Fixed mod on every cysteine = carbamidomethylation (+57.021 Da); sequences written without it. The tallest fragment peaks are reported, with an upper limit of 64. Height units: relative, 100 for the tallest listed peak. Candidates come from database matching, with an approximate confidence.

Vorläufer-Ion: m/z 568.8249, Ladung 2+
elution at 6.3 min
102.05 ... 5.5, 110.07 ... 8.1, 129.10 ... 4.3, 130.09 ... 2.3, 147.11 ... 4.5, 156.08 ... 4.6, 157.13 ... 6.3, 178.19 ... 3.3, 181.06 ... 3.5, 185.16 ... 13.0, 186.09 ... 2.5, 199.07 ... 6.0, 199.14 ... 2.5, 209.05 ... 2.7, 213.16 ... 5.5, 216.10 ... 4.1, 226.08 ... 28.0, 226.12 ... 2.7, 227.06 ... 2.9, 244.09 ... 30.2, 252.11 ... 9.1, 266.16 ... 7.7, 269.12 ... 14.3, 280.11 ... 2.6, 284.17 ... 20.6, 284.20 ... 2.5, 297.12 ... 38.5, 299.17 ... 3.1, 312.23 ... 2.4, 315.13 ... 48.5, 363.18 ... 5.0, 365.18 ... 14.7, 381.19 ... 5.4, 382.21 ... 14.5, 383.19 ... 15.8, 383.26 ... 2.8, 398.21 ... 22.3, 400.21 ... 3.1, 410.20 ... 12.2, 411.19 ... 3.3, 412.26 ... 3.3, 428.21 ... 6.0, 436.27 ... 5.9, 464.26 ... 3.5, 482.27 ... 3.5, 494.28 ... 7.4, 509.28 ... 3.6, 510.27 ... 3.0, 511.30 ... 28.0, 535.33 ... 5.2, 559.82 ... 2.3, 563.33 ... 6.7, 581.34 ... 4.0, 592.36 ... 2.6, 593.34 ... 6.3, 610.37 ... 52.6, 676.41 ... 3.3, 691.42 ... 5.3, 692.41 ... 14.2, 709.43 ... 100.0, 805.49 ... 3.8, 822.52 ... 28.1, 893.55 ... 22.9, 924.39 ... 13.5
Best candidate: ENAIVVLNHK - 99%
Modified residues: none | Share of listed intensity explained: 77% | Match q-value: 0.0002 | Observed mass: 1135.635 Da | Order not shown by the fragments: E1-N2
Ions assigned:
102.05 ... 5.5 "a1", 110.07 ... 8.1 "H immonium", 129.10 ... 4.3 "y1-H2O", 130.09 ... 2.3 "y1-NH3", 147.11 ... 4.5 "y1", 156.08 ... 4.6 "?", 157.13 ... 6.3 "?", 178.19 ... 3.3 "?", 181.06 ... 3.5 "?", 185.16 ... 13.0 "internal IV-CO", 186.09 ... 2.5 "internal NA", 199.07 ... 6.0 "?", 199.14 ... 2.5 "internal VV", 209.05 ... 2.7 "?", 213.16 ... 5.5 "internal IV", 216.10 ... 4.1 "a2", 226.08 ... 28.0 "b2-H2O", 226.12 ... 2.7 "?", 227.06 ... 2.9 "b2-NH3", 244.09 ... 30.2 "b2", 252.11 ... 9.1 "internal NH", 266.16 ... 7.7 "y2-H2O", 269.12 ... 14.3 "?", 280.11 ... 2.6 "?", 284.17 ... 20.6 "y2", 284.20 ... 2.5 "?", 297.12 ... 38.5 "b3-H2O", 299.17 ... 3.1 "internal NAI", 312.23 ... 2.4 "internal IVV", 315.13 ... 48.5 "b3", 363.18 ... 5.0 "?", 365.18 ... 14.7 "?", 381.19 ... 5.4 "y3-NH3", 382.21 ... 14.5 "?", 383.19 ... 15.8 "?", 383.26 ... 2.8 "?", 398.21 ... 22.3 "y3", 400.21 ... 3.1 "a4", 410.20 ... 12.2 "b4-H2O", 411.19 ... 3.3 "?", 412.26 ... 3.3 "?", 428.21 ... 6.0 "b4", 436.27 ... 5.9 "?", 464.26 ... 3.5 "internal VLNH", 482.27 ... 3.5 "?", 494.28 ... 7.4 "?", 509.28 ... 3.6 "b5-H2O", 510.27 ... 3.0 "?", 511.30 ... 28.0 "y4", 535.33 ... 5.2 "?", 559.82 ... 2.3 "parent-H2O++", 563.33 ... 6.7 "?", 581.34 ... 4.0 "?", 592.36 ... 2.6 "?", 593.34 ... 6.3 "y5-NH3", 610.37 ... 52.6 "y5", 676.41 ... 3.3 "?", 691.42 ... 5.3 "?", 692.41 ... 14.2 "y6-NH3", 709.43 ... 100.0 "y6", 805.49 ... 3.8 "y7-NH3", 822.52 ... 28.1 "y7", 893.55 ... 22.9 "y8", 924.39 ... 13.5 "?"

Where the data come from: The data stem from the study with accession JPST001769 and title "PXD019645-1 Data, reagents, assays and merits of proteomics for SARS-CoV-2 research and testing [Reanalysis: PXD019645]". Proteins were subjected to digestion with trypsin. The instrument was Orbitrap Fusion Lumos.